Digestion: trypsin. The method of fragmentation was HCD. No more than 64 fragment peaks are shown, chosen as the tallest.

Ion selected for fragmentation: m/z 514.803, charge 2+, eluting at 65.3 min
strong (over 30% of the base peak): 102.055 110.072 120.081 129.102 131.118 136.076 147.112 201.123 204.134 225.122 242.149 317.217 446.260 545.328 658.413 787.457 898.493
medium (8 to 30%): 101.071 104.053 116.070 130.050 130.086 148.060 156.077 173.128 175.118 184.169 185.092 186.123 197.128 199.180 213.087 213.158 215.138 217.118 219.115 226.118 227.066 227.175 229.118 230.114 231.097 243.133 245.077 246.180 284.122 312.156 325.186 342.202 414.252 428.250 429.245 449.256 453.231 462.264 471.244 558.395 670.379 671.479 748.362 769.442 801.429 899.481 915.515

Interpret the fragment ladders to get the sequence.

At charge 2+, a precursor m/z of 514.803 gives a neutral mass of 1027.591 Da.

y fragments, read from the C-terminus, starting with one water and one proton (19.018):
y1 147.112: +128.094 = K
y2 204.134: +57.022 = G
y3 317.217: +113.083 = L/I
y4 446.260: +129.043 = E
y5 545.328: +99.068 = V
y6 658.413: +113.085 = L/I
y7 787.457: +129.044 = E
y8 915.515: +128.058 = Q
Remaining mass between the last y ion and MH+: 113.08 = L/I

matched_peptide = LQELVELGK; calculated_mass = 1027.591 Da. These steps cannot tell L from I.

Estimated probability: 0.99
Peak assignments:
* 787.457 = y7
* 129.102 = y1-H2O
* 242.149 = b2
* 225.122 = b2-NH3
* 317.217 = y3
* 102.055 = imm(E)
* 898.493 = y8-NH3
* 446.260 = y4
* 545.328 = y5
* 147.112 = y1
* 658.413 = y6
* 204.134 = y2
* 130.086 = y1-NH3
* 449.256 = y8-H2O++
* 342.202 = int. ELV
* 186.123 = y2-H2O
* 428.250 = y4-H2O
* 915.515 = y8
* 471.244 = int. ELVE
* 769.442 = y7-H2O
* 101.071 = imm(Q)